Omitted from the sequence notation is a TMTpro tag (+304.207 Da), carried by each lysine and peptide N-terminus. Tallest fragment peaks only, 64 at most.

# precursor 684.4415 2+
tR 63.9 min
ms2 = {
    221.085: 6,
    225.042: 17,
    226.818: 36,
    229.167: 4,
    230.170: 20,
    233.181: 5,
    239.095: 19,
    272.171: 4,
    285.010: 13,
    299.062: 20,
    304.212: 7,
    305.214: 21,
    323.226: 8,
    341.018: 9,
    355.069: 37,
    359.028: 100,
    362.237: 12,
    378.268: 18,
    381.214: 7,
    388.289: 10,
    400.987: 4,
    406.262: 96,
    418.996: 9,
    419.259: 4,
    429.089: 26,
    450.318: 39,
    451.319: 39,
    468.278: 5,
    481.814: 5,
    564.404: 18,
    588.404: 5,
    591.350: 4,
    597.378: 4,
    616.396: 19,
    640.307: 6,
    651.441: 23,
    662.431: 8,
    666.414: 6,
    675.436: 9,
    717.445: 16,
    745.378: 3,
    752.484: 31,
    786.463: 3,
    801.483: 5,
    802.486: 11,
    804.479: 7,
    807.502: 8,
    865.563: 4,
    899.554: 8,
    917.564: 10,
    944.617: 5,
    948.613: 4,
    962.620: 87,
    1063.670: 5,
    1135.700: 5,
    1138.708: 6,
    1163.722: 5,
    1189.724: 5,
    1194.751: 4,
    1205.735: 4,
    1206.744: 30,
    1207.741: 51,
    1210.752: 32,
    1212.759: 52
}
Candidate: TPLTSLK
Certainty: 50%
Lower-ranked matches: TPLTSIK (50%)
The I/L forms fit the peaks equally well.
Measured neutral mass: 1366.868 Da
Assigned peaks for the leading candidate: 305.214 tag ion | 378.268 a1 | 406.262 b1 | 451.319 y1 | 481.814 y6++ | 564.404 y2 | 588.404 a3 | 616.396 b3 | 651.441 y3 | 675.436 parent-H2O++ | 717.445 b4 | 752.484 y4 | 786.463 b5-H2O | 804.479 b5 | 865.563 y5 | 899.554 b6-H2O | 917.564 b6 | 944.617 y6-H2O | 962.620 y6

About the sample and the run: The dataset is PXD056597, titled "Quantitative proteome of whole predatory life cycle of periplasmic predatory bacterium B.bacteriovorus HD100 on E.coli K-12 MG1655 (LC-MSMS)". Species of origin: Bdellovibrio bacteriovorus HD100. Recorded for this sample: strain: HD100 and K-12 MG1655; material: cell pellet; genotype: wild type; medium: Ca/HEPES buffer. The sample was digested using trypsin. The peptides were measured on Orbitrap Fusion Lumos.